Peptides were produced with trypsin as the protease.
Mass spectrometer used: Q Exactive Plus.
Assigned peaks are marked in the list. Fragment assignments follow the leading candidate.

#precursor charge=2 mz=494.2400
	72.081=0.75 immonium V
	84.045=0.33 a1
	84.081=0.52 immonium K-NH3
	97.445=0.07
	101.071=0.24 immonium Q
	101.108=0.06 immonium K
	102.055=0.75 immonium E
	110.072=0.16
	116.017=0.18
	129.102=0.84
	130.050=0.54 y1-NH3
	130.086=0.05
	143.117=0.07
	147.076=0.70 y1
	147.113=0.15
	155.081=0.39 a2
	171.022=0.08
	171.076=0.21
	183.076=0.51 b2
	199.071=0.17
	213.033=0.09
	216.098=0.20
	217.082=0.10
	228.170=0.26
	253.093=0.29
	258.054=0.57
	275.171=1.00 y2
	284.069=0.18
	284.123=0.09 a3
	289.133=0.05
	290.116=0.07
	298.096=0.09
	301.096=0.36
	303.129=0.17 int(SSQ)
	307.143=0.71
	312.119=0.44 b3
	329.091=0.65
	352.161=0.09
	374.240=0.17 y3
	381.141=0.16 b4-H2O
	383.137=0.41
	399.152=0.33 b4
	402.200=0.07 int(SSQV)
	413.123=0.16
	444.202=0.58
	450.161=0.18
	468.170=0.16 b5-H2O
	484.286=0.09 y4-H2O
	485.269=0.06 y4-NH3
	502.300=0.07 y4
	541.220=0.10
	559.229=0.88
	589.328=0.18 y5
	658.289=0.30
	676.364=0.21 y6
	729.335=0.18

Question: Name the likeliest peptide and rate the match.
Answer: [Gln->pyro-Glu]-QAESSQVKQ (prob. 0.99)

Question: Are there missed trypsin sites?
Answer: Cleavage did not occur after K8; the total is 1.

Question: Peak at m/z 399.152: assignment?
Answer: mz=399.152; ion=b4; description=the first 4 residues (QAES), charge 1+